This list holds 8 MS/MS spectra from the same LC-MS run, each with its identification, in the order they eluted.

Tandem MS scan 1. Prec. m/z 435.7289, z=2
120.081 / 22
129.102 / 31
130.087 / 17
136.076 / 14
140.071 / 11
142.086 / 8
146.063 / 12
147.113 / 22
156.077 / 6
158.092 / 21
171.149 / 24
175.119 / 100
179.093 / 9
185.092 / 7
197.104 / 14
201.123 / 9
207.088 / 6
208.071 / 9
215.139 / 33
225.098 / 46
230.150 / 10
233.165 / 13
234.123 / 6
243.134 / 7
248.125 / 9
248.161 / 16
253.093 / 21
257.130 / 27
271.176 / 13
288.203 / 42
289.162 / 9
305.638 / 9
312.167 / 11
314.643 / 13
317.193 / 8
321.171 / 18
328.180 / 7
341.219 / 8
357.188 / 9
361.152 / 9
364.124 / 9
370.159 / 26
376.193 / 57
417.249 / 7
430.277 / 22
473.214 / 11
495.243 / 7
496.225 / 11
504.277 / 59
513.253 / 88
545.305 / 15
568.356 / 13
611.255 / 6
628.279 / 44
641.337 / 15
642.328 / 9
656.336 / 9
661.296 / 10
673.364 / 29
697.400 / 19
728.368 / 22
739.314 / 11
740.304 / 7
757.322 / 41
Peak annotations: 129.102 [y1-H2O] | 130.087 [y1-NH3] | 146.063 [a1] | 147.113 [y1] | 305.638 [b5-NH3++] | 341.219 [y3] | 568.356 [y5] | 697.400 [y6]
Shortlist:
1. [+42.0106]-MEARPPK [probable]
Another precursor seems to contribute: VVQDLAAR, charge 2, m/z 436.25; its peaks: 175.119 [y1] | 317.193 [y3] | 430.277 [y4] | 545.305 [y5] | 673.364 [y6]

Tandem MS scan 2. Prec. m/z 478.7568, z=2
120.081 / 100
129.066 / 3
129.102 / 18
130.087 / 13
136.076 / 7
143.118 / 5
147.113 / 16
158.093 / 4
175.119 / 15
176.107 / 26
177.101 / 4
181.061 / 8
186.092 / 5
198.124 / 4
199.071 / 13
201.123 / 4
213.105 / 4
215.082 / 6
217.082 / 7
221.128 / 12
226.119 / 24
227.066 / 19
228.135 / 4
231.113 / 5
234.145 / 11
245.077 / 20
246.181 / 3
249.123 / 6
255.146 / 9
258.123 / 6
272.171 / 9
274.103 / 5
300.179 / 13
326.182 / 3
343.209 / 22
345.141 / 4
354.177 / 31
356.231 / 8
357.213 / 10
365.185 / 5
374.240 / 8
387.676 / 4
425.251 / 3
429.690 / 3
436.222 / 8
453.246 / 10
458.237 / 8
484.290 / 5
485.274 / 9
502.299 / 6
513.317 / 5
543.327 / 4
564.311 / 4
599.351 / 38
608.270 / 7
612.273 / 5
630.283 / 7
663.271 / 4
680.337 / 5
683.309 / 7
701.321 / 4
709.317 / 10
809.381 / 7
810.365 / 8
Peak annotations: 129.102 [y1-H2O] | 130.087 [y1-NH3] | 147.113 [y1] | 217.082 [a2] | 227.066 [b2-H2O] | 245.077 [b2] | 246.181 [y2] | 300.179 [y5++] | 354.177 [int. PQQ] | 356.231 [y3-H2O] | 357.213 [y3-NH3] | 374.240 [y3] | 453.246 [int. PQQV] | 484.290 [y4-H2O] | 485.274 [y4-NH3] | 502.299 [y4] | 599.351 [y5]
Shortlist:
1. EDIPQQVK [confident]

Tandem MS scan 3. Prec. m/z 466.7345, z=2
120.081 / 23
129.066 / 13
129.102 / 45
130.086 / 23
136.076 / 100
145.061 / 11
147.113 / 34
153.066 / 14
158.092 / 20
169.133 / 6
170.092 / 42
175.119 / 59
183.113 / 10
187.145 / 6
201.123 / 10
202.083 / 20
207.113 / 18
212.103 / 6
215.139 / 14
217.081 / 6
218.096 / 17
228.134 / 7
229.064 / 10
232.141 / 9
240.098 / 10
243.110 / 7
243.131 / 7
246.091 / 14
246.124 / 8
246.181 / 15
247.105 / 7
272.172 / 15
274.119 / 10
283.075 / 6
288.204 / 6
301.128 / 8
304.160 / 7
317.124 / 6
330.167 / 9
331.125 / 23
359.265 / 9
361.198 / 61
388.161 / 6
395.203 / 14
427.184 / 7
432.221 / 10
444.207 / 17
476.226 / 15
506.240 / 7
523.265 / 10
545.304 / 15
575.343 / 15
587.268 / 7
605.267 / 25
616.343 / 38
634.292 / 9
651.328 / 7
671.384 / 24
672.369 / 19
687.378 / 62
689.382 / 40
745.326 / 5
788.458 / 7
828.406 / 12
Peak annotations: 158.092 [y1-NH3] | 175.119 [y1] | 218.096 [a2] | 229.064 [b2-NH3] | 246.091 [b2] | 304.160 [y2] | 317.124 [b3] | 388.161 [b4] | 432.221 [y3] | 545.304 [y4] | 616.343 [y5] | 687.378 [y6]
Shortlist:
1. NMAALQER [confident]

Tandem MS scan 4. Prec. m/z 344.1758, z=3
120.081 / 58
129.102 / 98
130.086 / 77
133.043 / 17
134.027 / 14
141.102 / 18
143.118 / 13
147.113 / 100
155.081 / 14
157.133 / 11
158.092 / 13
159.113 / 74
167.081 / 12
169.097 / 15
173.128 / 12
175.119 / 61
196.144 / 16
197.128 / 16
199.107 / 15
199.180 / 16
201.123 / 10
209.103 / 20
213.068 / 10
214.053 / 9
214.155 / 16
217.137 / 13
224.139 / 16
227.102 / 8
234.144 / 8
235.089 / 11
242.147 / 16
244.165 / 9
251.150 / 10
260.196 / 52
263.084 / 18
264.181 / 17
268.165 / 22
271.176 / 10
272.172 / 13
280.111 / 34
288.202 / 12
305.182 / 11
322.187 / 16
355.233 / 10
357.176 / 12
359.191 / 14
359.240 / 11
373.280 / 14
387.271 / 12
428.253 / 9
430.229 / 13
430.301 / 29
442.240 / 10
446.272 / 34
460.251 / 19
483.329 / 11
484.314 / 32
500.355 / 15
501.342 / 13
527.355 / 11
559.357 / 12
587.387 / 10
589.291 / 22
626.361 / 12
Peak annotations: 120.081 [Imm-F] | 129.102 [y1-H2O] | 130.086 [y1-NH3] | 133.043 [a1] | 147.113 [y1] | 234.144 [y2] | 280.111 [a2] | 305.182 [y3] | 322.187 [int. AIH] | 442.240 [y4] | 626.361 [y6]
Shortlist:
1. C[+57.0215]FPAIHASK [confident]
Another precursor seems to contribute: TKEAVQLLK, charge 3, m/z 343.88; its peaks: 260.196 [y2] | 359.191 [b3] | 373.280 [y3] | 430.229 [b4] | 501.342 [y4]

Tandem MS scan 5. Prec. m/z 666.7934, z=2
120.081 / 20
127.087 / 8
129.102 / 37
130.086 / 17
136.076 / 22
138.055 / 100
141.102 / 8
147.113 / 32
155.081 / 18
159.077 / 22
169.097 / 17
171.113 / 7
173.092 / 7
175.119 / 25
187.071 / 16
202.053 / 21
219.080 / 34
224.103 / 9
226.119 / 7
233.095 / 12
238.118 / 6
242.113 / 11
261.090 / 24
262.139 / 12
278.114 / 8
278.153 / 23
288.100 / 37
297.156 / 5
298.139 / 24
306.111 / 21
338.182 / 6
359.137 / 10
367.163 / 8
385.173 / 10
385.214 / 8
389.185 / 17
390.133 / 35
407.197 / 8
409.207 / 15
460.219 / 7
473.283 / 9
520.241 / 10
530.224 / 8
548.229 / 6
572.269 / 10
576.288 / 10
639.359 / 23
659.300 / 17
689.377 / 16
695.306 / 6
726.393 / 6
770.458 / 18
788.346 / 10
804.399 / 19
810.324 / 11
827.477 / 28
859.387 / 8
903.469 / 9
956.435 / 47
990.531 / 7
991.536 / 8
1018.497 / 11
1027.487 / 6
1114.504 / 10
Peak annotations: 120.081 [Imm-F] | 129.102 [y1-H2O] | 130.086 [y1-NH3] | 136.076 [Imm-Y] | 147.113 [y1] | 155.081 [b2-CH4SO] | 219.080 [b2] | 242.113 [b3-CH4SO] | 262.139 [y2] | 278.114 [a3] | 288.100 [b3-H2O] | 298.139 [int. PAE] | 306.111 [b3] | 359.137 [b4-H2O] | 385.173 [int. PAES] | 409.207 [y3] | 572.269 [y4] | 659.300 [y5] | 695.306 [int. PAESYF] | 788.346 [y6] | 859.387 [y7] | 956.435 [y8] | 1114.504 [y10]
Shortlist:
1. AM[+15.9949]SAPAESYFDK [confident]

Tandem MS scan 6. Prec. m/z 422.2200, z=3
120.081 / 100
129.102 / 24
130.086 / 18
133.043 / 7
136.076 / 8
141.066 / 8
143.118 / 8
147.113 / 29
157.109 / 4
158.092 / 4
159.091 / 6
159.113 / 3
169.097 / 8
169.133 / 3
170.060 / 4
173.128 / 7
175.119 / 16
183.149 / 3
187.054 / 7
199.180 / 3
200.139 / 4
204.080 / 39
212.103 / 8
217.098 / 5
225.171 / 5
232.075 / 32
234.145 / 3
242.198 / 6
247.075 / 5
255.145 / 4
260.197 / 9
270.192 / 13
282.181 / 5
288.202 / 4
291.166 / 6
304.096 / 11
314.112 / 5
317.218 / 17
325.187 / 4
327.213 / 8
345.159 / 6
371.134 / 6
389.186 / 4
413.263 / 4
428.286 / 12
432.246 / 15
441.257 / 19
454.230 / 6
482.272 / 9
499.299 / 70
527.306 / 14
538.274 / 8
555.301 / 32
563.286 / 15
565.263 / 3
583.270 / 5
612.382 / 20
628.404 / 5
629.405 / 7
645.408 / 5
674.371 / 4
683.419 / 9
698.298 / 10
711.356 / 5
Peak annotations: 120.081 [Imm-F] | 129.102 [y1-H2O] | 130.086 [y1-NH3] | 147.113 [y1] | 159.113 [y3++] | 242.198 [a2] | 260.197 [y2] | 270.192 [b2] | 304.096 [int. MDG] | 317.218 [y3] | 327.213 [b3] | 413.263 [a4] | 432.246 [y4] | 441.257 [b4] | 527.306 [a5] | 538.274 [b5-NH3] | 555.301 [b5] | 563.286 [y5]
Shortlist:
1. RIGNNFMDGLK [confident]

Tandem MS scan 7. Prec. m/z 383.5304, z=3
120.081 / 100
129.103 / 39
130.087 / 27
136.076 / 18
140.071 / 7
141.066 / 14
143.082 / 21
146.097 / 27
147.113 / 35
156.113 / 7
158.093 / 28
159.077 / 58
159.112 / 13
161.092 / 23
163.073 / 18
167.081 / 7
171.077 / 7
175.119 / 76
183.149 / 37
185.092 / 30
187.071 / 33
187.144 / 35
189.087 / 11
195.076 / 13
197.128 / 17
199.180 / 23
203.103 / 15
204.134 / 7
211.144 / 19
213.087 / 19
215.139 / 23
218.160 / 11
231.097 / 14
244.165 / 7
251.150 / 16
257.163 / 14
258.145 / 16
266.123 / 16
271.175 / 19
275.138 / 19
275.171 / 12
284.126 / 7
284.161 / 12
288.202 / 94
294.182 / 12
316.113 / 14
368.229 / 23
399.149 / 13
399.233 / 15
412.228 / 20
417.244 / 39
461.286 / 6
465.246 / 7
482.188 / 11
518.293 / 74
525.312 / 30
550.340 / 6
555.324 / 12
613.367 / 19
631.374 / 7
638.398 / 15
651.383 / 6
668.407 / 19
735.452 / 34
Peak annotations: 158.093 [y1-NH3] | 159.077 [a2] | 175.119 [y1] | 187.071 [b2] | 271.175 [y2-NH3] | 288.202 [y2] | 316.113 [b3] | 399.149 [b4-H2O] | 399.233 [y3-H2O] | 417.244 [y3] | 518.293 [y4] | 613.367 [y5-H2O] | 631.374 [y5]
Shortlist:
1. DAETTLTELR [confident]
Another precursor seems to contribute: STLIPILHQK, charge 3, m/z 383.90; its peaks: 147.113 [y1] | 189.087 [b2] | 275.171 [y2] | 412.228 [y3] | 525.312 [y4] | 638.398 [y5] | 735.452 [y6]

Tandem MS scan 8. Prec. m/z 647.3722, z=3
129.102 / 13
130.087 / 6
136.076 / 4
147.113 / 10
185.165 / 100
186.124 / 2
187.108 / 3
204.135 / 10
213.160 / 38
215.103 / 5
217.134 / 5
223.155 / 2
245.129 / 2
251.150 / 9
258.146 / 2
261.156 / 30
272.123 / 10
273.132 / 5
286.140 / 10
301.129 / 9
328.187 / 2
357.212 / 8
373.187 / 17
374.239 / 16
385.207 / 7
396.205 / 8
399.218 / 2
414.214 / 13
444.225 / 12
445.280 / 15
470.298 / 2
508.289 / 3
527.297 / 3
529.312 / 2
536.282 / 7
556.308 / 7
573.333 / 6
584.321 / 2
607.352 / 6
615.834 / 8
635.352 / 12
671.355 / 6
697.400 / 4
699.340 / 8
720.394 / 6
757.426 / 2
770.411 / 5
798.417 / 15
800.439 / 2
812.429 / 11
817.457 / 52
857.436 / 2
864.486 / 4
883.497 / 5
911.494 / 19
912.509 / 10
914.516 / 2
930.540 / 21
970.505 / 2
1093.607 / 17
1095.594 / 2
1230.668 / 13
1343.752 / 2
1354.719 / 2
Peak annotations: 129.102 [y1-H2O] | 130.087 [y1-NH3] | 136.076 [Imm-Y] | 147.113 [y1] | 185.165 [a2] | 186.124 [y2-H2O] | 187.108 [y2-NH3] | 204.135 [y2] | 213.160 [b2] | 215.103 [int. VD] | 217.134 [int. PF-CO] | 223.155 [int. LH-CO] | 245.129 [int. PF] | 251.150 [int. LH] | 261.156 [y3] | 272.123 [int. VDG] | 273.132 [int. HY-CO] | 286.140 [int. DGI] | 301.129 [int. HY] | 328.187 [int. LVD] | 357.212 [y4-NH3] | 373.187 [int. PFQ] | 374.239 [y4] | 385.207 [int. LVDG] | 414.214 [int. LHY] | 444.225 [int. PFQA] | 445.280 [y5] | 527.297 [int. ILHY] | 556.308 [y6-NH3] | 573.333 [y6] | 615.834 [y11++] | 757.426 [y14++] | 800.439 [y8-NH3] | 817.457 [y8] | 864.486 [y16++] | 912.509 [y17-NH3++] | 930.540 [y9] | 1093.607 [y10] | 1230.668 [y11] | 1343.752 [y12]
Shortlist:
1. VLVDGILHYLPFQALGGK [confident]

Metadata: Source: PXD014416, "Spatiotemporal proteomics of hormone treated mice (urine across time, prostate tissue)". Taxon: Mus musculus. Recorded for this sample: material: prostate; treatment: untreated; time: 8 weeks. Protease used: trypsin. Instrument: Q Exactive (fragmentation by HCD).